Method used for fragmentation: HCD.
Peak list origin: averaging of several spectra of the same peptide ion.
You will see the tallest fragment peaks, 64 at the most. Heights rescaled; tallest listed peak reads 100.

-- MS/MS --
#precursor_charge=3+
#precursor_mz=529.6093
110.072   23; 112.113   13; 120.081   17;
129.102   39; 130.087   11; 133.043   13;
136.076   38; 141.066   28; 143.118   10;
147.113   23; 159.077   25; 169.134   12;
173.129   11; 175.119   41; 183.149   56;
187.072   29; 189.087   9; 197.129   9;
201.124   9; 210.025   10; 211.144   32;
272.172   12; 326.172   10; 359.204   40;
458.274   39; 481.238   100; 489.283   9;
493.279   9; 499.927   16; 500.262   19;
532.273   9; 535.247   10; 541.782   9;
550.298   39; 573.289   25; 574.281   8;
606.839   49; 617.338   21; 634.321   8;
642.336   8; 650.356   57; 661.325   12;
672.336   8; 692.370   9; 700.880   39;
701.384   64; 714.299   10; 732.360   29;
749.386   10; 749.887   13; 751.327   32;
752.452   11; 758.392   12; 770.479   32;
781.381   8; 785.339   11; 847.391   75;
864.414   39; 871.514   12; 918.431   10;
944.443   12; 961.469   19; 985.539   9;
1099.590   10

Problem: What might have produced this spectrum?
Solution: {"ADTSLNNGLKDVPSR": "almost certain"}

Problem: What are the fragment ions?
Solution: [(175.12, "y1"), (359.20, "y3"), (458.27, "y4"), (985.54, "y9"), (493.28, "y9++"), (1099.59, "y10"), (550.30, "y10++"), (606.84, "y11++"), (650.36, "y12++"), (700.88, "y13++"), (758.39, "y14++"), (187.07, "b2"), (541.78, "y10-NH3++"), (692.37, "y13-NH3++"), (749.39, "y14-H2O++"), (749.89, "y14-NH3++"), (159.08, "a2"), (701.38, "y13++ M+1")]

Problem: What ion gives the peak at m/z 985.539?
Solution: At m/z 985.539: y9, corresponding to the last 9 residues (NGLKDVPSR), charge 1+.

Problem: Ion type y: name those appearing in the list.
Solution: y1, y3, y4, y9, y10, y11, y12, y13 and y14.

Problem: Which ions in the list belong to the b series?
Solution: b2.